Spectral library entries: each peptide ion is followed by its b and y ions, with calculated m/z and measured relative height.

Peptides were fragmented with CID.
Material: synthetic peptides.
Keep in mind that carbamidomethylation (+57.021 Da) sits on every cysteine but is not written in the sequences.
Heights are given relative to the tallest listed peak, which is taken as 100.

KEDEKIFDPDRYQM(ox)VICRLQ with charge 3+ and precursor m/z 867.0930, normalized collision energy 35
373.172;2 b3
502.214;2 b4
576.292;1 y4
630.309;4 b5
689.376;2 y5
691.855;12 y10^2
743.393;5 b6
768.870;2 b12^2
788.445;4 y6
797.895;100 y12^2
832.899;2 b13^2
855.409;2 y13^2
890.462;2 b7
928.943;13 y14^2
985.485;12 y15^2
1005.489;35 b8
1012.493;1 b16^2
1049.532;7 y16^2
1114.054;8 y17^2
1171.567;6 y18^2
1217.568;2 b10
1226.602;2 y9
1236.088;3 y19^2

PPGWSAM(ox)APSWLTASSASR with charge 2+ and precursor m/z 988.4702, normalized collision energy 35
333.188;1 y3
420.220;3 y4
438.214;11 b4
489.754;1 y9^2
507.252;9 y5
525.246;5 b5
533.270;3 y10^2
578.289;10 y6
581.796;2 y11^2
596.283;6 b6
617.315;2 y12^2
679.337;24 y7
690.832;3 y13^2
726.351;5 y14^2
743.318;10 b7
769.867;2 y15^2
792.421;17 y8
814.355;26 b8
862.907;4 y16^2
891.417;8 y17^2
911.408;3 b9
939.944;38 y18^2
978.500;34 y9
998.440;2 b10
1065.532;6 y10
1162.585;100 y11
1184.519;3 b11
1233.622;49 y12
1297.603;8 b12
1380.658;13 y13
1398.651;4 b13
1451.695;14 y14
1469.688;4 b14
1538.727;17 y15
1556.720;2 b15
1714.789;2 b17
1724.806;2 y16
1781.828;4 y17
1801.821;4 b18
1878.880;1 y18

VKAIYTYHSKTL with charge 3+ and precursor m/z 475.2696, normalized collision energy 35
228.171;14 b2
233.150;5 y2
293.171;4 y5^2
299.208;2 b3
361.245;1 y3
374.703;2 y6^2
412.292;1 b4
425.227;3 y7^2
448.277;6 y4
488.766;3 b8^2
506.759;14 y8^2
563.301;9 y9^2
575.355;1 b5
585.336;8 y5
596.330;12 b10^2
598.819;100 y10^2
646.854;7 b11^2
662.867;25 y11^2
676.403;2 b6
748.399;3 y6
839.466;1 b7
849.446;4 y7
1012.510;6 y8

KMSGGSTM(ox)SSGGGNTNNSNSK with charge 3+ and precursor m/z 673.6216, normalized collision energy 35
234.145;13 y2
348.188;33 y3
398.670;13 b8^2
435.220;40 y4
442.186;33 b9^2
461.218;7 b5
468.212;47 y9^2
485.702;13 b10^2
496.723;80 y10^2
514.213;20 b11^2
525.234;73 y11^2
542.724;53 b12^2
549.263;53 y5
568.750;47 y12^2
571.234;53 b13^2
612.266;33 y13^2
628.256;80 b14^2
649.297;27 b7
663.306;100 y6
678.780;13 b15^2
736.308;73 y15^2
764.353;53 y7
792.823;53 b17^2
796.333;27 b8
836.845;53 y18^2
878.396;40 y8
880.361;7 y19^2
883.365;33 b9
893.360;80 b19^2
935.418;20 y9
936.876;40 b20^2
945.881;7 y20^2
970.397;40 b10
992.439;33 y10
1027.418;33 b11
1049.461;53 y11
1084.440;33 b12
1136.493;7 y12
1141.461;20 b13
1223.525;13 y13
1255.504;13 b14

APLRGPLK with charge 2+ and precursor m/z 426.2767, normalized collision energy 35
147.113;19 y1
169.097;4 b2
219.645;2 b4^2
260.197;2 y2
282.181;3 b3
296.682;4 b6^2
342.232;5 y6^2
353.224;8 b7^2
357.250;3 y3
390.758;100 y7^2
414.271;17 y4
438.282;10 b4
495.304;5 b5
570.372;6 y5
592.357;3 b6
683.456;16 y6
705.441;88 b7
780.509;4 y7

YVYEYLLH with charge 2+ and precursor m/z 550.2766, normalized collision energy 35
263.139;30 b2
269.161;3 y2
382.245;4 y3
419.211;6 y6^2
426.202;4 b3
545.308;2 y4
674.351;9 y5
718.308;2 b5
831.392;1 b6
837.414;100 y6
936.483;2 y7
944.476;1 b7

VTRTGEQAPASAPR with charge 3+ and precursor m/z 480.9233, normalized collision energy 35
272.172;1 y2
299.669;100 y6^2
335.188;6 y7^2
343.209;4 y3
386.701;9 b7^2
399.217;1 y8^2
422.220;54 b8^2
430.241;16 y4
470.746;3 b9^2
501.278;11 y5
506.265;10 b10^2
549.781;5 b11^2
585.299;1 b12^2
598.331;69 y6
620.823;2 y12^2
644.336;2 b6
669.368;3 y7
671.347;2 y13^2
772.395;4 b7
843.432;34 b8

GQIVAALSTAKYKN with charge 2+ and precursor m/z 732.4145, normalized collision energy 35
261.156;4 y2
299.171;11 b3
398.240;10 b4
424.219;20 y3
469.277;29 b5
498.280;3 y9^2
533.798;7 y10^2
540.314;14 b6
552.314;13 y4
583.332;27 y11^2
602.340;6 b12^2
623.351;16 y5
639.874;27 y12^2
653.398;24 b7
666.388;100 b13^2
703.904;6 y13^2
724.399;44 y6
740.430;4 b8
811.431;46 y7
841.478;4 b9
912.515;14 b10
924.515;29 y8
995.552;27 y9
1040.610;6 b11
1066.589;33 y10
1165.658;21 y11
1203.673;56 b12
1278.742;3 y12
1331.768;4 b13

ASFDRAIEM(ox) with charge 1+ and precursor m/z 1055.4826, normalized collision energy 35
577.273;10 b5
635.318;23 y5
648.310;3 b6
761.394;7 b7
890.437;100 b8
897.413;2 y7

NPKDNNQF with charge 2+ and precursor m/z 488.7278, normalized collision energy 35
166.086;11 y1
212.103;2 b2
294.145;4 y2
340.198;5 b3
342.159;5 b6^2
383.180;4 y6^2
406.188;100 b7^2
408.188;4 y3
431.706;29 y7^2
455.225;4 b4
569.268;4 b5
637.258;4 y5
683.311;7 b6
765.353;4 y6
811.369;16 b7

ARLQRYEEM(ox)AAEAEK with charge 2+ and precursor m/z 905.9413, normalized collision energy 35
732.849;22 b12^2
768.367;11 b13^2
832.888;100 b14^2
917.495;11 b7
1046.538;11 b8

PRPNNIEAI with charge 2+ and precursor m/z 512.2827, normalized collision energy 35
203.139;10 y2
254.161;10 b2
332.182;7 y3
346.696;6 b6^2
411.217;29 b7^2
446.735;100 b8^2
579.300;4 b5
692.384;16 b6
770.404;10 y7
821.426;25 b7
892.464;10 b8

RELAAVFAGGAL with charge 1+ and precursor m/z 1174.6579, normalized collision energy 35
399.235;4 b3
470.272;11 b4
535.287;6 y6
541.309;20 b5
634.356;2 y7
640.378;21 b6
776.430;3 y9
787.446;37 b7
858.483;37 b8
889.514;4 y10
915.505;38 b9
972.526;41 b10
1018.557;4 y11
1043.563;100 b11